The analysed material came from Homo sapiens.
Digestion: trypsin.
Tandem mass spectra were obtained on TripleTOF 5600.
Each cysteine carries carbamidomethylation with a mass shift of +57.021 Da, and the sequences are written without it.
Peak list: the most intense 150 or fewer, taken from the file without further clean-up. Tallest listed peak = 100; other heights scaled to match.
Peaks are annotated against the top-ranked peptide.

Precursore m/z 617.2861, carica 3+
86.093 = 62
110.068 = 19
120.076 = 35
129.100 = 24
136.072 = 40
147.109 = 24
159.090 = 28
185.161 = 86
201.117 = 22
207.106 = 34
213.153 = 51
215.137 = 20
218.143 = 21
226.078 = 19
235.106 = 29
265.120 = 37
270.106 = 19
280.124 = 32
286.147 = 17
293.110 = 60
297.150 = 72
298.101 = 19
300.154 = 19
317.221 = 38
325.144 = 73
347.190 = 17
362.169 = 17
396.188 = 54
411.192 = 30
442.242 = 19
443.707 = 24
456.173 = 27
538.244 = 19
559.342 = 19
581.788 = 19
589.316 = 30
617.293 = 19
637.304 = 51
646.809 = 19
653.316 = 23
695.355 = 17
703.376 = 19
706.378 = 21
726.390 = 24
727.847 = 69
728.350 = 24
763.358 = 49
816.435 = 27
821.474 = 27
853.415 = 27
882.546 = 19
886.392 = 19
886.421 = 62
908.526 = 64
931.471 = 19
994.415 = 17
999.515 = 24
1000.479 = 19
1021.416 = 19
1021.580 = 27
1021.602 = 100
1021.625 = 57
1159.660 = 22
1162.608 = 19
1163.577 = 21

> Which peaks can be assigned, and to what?
b2 at 226.08, a3 at 297.15, y3 at 347.19, b4 at 396.19, y7^2+ at 443.71, y9^2+ at 581.79, y5 at 589.32, y10-H2O^2+ at 637.30, y6 at 726.39, y11^2+ at 727.85, y11^2+ M+1 at 728.35, y12^2+ at 763.36, y7 at 886.42, y8 at 999.52

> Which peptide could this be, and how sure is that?
(pyro)-QNVAYEYLCHLEEAK
Estimated confidence: 0.99

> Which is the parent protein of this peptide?
Ras GTPase-activating-like protein IQGAP1 (IQGAP1, P46940), residues 37 to 51.